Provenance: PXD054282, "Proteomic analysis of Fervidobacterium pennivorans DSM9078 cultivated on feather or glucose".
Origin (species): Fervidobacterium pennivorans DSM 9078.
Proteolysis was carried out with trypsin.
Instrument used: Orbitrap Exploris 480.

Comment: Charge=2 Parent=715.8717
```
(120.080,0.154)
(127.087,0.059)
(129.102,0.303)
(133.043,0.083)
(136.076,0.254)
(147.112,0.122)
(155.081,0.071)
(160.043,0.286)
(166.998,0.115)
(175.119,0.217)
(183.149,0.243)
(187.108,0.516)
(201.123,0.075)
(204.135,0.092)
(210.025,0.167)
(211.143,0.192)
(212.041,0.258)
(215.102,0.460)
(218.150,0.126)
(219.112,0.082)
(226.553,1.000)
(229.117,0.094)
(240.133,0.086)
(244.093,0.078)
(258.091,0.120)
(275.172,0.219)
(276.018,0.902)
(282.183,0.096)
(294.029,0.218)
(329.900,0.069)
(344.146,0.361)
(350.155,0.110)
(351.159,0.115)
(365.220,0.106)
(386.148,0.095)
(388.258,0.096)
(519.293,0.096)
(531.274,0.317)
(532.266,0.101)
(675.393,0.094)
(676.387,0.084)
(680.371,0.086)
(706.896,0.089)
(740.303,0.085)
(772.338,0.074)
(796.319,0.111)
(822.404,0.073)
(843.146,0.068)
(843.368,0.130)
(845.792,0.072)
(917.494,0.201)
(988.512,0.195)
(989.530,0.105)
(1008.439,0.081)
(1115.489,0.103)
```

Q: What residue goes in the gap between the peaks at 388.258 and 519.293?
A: The difference is 131.035, which corresponds to methionine (M), residue mass 131.040.

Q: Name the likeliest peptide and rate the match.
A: DVEVANQGVMIAGK
Confidence: 99%

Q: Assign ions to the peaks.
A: y1-H2O at 129.102; y1 at 147.112; a2 at 187.108; y2 at 204.135; b2 at 215.102; y3 at 275.172; b3 at 344.146; y4 at 388.258; y5 at 519.293; y7 at 675.393; y9 at 917.494; y10 at 988.512

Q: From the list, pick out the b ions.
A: b2 and b3.

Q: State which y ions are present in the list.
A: y1, y2, y3, y4, y5, y7, y9 and y10.